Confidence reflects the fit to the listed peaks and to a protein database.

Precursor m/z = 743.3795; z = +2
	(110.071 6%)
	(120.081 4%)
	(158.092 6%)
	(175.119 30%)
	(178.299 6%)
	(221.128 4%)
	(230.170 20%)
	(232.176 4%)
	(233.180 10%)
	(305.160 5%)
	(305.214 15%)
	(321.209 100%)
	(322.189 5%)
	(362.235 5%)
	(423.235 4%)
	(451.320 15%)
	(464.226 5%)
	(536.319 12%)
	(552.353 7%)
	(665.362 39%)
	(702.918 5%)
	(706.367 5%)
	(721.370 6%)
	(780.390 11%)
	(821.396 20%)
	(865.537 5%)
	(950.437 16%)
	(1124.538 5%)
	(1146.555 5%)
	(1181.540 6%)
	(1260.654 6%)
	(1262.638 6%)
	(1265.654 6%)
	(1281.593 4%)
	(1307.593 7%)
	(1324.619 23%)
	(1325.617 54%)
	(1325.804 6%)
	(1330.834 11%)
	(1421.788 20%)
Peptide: [TMTpro]-GTNEDELTFR - secure, 99%
Formula: C57[13C]7H101N15[15N]2O23
Calculated mass: 1484.7432 Da
Error: +0.9 ppm
Backbone bonds with an ion: 7 of 9
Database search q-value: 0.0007
From protein: CD2-associated protein (Cd2ap, Q9JLQ0)
Species: Mus musculus
Precursor neutral mass: 1484.744 Da
Termini: one end was not made by the enzyme
Residues whose order the peaks leave open: T2-E4
Annotated peaks: 665.362 -> y5, 175.119 -> y1, 821.396 -> b5, 950.437 -> b6, 305.214 -> cleaved tag, 536.319 -> y4, 780.390 -> y6, 158.092 -> y1-NH3, 305.160 -> y2-NH3, 1146.555 -> b8-H2O, 706.367 -> b4, 362.235 -> b1, 322.189 -> y2, 120.081 -> immonium F, 423.235 -> y3

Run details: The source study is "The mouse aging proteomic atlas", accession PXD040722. Taxon: Mus musculus. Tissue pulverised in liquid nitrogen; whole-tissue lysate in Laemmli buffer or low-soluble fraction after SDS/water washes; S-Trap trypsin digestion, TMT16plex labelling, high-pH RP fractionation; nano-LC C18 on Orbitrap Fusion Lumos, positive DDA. Conditions of this sample: strain: C57BL/6J; genotype: wild type; mixed in run: ages 6, 15, 24 and 30 months. The digesting enzyme was trypsin. The data come from Orbitrap Fusion Lumos.